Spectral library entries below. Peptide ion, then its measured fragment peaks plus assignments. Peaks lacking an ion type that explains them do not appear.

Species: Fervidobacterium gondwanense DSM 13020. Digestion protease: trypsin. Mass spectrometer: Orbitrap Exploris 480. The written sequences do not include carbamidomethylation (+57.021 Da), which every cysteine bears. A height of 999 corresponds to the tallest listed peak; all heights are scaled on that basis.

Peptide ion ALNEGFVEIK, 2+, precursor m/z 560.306
129.102 89 y1-H2O
147.113 158 y1
157.134 999 a2
185.129 351 b2
216.097 80 int(NE-CO)
226.082 57 int(NE-H2O)
244.094 136 int(NE)
260.197 204 y2
304.166 68 int(GFV)
371.228 151 y3-H2O
389.242 126 y3
488.307 77 y4
692.402 215 y6
821.448 157 y7
918.454 99 y8-NH3
935.487 434 y8
Assignment confidence: 99%

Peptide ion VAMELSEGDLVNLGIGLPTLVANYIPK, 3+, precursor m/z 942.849
143.118 152 a2
171.112 196 b2
199.108 75 int(PT)
228.134 174 int(NL)
244.165 512 y2
261.090 81 int(ME)
285.154 111 int(NLG)
294.181 71 int(LPT-H2O)
312.191 78 int(LPT)
357.253 73 y3
431.197 141 b4
544.283 137 b5
558.328 187 y10 2+
634.361 85 y5
705.393 98 y6
804.468 89 y7
917.547 110 y8
932.414 125 b9
1018.600 99 y9
1045.479 268 b10
1115.642 999 y10
1144.557 187 b11
1228.747 107 y11
1258.579 204 b12
1285.754 194 y12
1371.686 141 b13
Assignment confidence: 99%

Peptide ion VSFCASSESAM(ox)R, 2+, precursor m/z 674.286
120.081 999 immonium F
133.043 279 immonium C(cam)
175.120 219 y1
187.106 173 b2
696.292 202 y6
783.331 566 y7
790.366 559 y8-CH4SO
836.359 152 y8-H2O
854.364 536 y8
950.401 384 y9-CH4SO
1014.401 341 y9
Assignment confidence: 99%